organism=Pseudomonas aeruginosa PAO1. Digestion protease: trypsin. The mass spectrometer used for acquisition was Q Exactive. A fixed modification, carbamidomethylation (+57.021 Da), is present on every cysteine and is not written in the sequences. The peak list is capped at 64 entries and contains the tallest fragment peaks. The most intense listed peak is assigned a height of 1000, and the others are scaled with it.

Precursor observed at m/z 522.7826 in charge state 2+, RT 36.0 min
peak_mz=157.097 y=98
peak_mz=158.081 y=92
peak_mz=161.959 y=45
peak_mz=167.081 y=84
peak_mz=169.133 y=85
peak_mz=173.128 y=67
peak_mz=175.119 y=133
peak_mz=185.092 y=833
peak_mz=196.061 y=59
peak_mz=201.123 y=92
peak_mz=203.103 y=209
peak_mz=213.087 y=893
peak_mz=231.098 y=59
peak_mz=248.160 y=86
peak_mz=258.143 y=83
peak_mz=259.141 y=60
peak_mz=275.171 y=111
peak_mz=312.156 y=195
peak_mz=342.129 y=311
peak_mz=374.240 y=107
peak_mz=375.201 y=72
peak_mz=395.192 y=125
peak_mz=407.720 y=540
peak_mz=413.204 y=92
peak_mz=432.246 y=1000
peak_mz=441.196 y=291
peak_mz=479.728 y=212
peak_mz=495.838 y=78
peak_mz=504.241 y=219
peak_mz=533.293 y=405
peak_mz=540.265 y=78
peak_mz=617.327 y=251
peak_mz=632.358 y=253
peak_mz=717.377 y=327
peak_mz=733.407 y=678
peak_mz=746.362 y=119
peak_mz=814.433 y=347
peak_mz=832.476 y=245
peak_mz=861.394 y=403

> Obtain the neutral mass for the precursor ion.
Applying (m/z − 1.00728) × 2 yields 1043.551 Da.

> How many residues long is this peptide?
The peptide is 10 residues long.

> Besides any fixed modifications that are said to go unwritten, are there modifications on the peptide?
None.

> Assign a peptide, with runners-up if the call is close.
DPVTVTPSTK
Estimated confidence: 0.99

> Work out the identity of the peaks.
248.160 (y2); 432.246 (y4); 533.293 (y5); 632.358 (y6); 733.407 (y7); 832.476 (y8); 213.087 (b2); 312.156 (b3); 413.204 (b4); 258.143 (y5-H2O++); 395.192 (b4-H2O); 185.092 (a2); 173.128 (VT-CO internal); 201.123 (VT internal)
Probable co-eluting peptide: SPDEIEAER (2+, m/z 523.24): 175.119 (y1); 375.201 (y3); 504.241 (y4); 617.327 (y5); 861.394 (y7)